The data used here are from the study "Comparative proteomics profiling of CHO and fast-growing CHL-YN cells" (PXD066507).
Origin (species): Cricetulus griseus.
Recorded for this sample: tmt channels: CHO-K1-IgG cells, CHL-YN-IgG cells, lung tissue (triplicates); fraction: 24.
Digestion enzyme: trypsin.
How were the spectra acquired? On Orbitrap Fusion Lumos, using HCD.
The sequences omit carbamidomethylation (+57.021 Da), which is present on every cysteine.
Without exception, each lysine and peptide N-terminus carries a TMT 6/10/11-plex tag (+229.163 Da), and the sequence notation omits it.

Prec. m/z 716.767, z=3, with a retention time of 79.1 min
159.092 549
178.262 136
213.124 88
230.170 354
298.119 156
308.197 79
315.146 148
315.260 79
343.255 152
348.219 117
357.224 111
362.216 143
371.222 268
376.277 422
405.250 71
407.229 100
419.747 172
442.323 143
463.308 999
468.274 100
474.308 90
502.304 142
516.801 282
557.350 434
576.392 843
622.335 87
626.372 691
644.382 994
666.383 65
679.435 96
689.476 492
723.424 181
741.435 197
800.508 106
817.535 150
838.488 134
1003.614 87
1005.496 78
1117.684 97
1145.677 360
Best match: LVDSPPPPLWQLISK (prob. 99%)
Modifications: only the fixed ones; Elemental formula: C97[13C]8H168N20[15N]2O25; Theoretical neutral mass: 2147.2760 Da; Matched intensity: 80%; Bonds covered: 12 of 14; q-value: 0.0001; Protein: Ubiquitin-like protein 4A (Ubl4a, A0A9J7GJS3); Protein positions: 87-101; Order not shown by the fragments: P7-L9
Interpreted peaks: 159.09: W immonium, 230.17: cleaved tag, 308.20: internal PPL, 315.15: internal WQ, 315.26: a1, 343.26: b1, 376.28: y1, 405.25: internal PPPL, 442.32: b2, 463.31: y2, 502.30: internal PPPPL, 557.35: b3, 576.39: y3, 622.34: internal PPLWQ, 626.37: b4-H2O, 644.38: b4, 689.48: y4, 723.42: b5-H2O, 741.44: b5, 800.51: y5-NH3, 817.54: y5, 838.49: b6, 1003.61: y6, 1117.68: a9, 1145.68: b9